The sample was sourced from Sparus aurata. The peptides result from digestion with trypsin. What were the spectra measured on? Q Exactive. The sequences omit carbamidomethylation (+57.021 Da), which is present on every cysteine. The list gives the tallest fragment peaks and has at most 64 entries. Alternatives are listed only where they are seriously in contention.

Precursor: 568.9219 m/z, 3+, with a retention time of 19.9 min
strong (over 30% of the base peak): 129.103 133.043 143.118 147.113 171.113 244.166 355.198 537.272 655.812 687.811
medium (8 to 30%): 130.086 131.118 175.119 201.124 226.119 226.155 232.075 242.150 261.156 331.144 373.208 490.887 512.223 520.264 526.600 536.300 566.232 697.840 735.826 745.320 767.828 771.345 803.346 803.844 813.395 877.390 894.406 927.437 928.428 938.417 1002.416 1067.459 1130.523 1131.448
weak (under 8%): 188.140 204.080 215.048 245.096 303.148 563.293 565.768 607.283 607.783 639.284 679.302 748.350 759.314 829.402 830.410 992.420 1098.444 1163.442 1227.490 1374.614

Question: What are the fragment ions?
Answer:
- y1, 147.11
- y2, 244.17
- y3, 373.21
- y6, 745.32
- y9, 1130.52
- y9^2+, 565.77
- y10^2+, 639.28
- y11, 1374.61
- y11^2+, 687.81
- y12^2+, 767.83
- y12^3+, 512.22
- y13^2+, 803.35
- b2, 171.11
- b3, 331.14
- y1-18, 129.10
- y1-17, 130.09
- y2-18, 226.16
- y3-18, 355.20
- y10-64^2+, 607.28
- y11-64^2+, 655.81
- y11-17^2+, 679.30
- y12-64^2+, 735.83
- y12-17^2+, 759.31
- y13-64^2+, 771.35
- a2, 143.12
- a3, 303.15
- int(AC-28), 204.08
- int(AC), 232.08
- int(PM(+15.99)), 245.10
- Imm-C(cam), 133.04
- y10-64^2+ isotope, 607.78
- y13^2+ isotope, 803.84

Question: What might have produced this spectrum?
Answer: VACPM(+15.99)QTRPCDEPK
Confidence: 99%
Could also be: none